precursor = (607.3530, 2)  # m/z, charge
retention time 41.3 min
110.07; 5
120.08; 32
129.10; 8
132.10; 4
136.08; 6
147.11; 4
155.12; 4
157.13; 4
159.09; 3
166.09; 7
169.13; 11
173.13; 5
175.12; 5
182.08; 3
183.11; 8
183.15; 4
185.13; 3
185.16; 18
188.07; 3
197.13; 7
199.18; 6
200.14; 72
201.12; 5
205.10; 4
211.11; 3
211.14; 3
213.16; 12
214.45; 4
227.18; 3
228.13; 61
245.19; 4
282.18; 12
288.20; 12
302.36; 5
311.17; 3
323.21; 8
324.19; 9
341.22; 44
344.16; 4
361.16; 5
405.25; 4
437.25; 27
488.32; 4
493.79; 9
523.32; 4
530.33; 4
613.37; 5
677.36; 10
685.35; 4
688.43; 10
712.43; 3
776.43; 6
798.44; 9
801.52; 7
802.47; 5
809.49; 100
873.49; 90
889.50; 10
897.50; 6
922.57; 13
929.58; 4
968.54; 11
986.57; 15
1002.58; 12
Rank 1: NLLPVM(+15.99)IELR
Match confidence: secure, 99%
Formula: C54H96N14O15S
Mass error: +1.2 ppm
Matched intensity: 68%
Bond coverage: 7 of 9
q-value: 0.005
Source protein: NADH-quinone oxidoreductase subunit C (nuoC, Q5ZRU0)
Protein's organism: Legionella pneumophila
Termini: one end was not made by the enzyme
Stretches of unproven order: N1-L2, I7-E8
Peak identities: 175.12 y1 +R | 288.20 y2 +L | 530.33 y4 +IE | 677.36 y5 +M(+15.99) | 776.43 y6 +V | 873.49 y7 +P | 437.25 y7(2+) | 986.57 y8 +L | 493.79 y8(2+) | 228.13 b2 +NL | 341.22 b3 +L | 613.37 y5-CH4SO | 712.43 y6-CH4SO | 809.49 y7-CH4SO | 405.25 y7-CH4SO(2+) | 922.57 y8-CH4SO | 211.11 b2-NH3 | 323.21 b3-H2O | 324.19 b3-NH3 | 200.14 a2 | 169.13 int(PV-CO) | 183.15 int(LP-CO) | 197.13 int(PV) | 199.18 int(LL-CO) | 211.14 int(LP) | 227.18 int(LL) | 344.16 int(PVM(+15.99))

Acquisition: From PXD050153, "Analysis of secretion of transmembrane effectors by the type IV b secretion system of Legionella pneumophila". The sample was prepared from Legionella pneumophila. The peptides come from proteins digested with trypsin. The peptide ions were fragmented by HCD; the mass spectrometer was Q Exactive.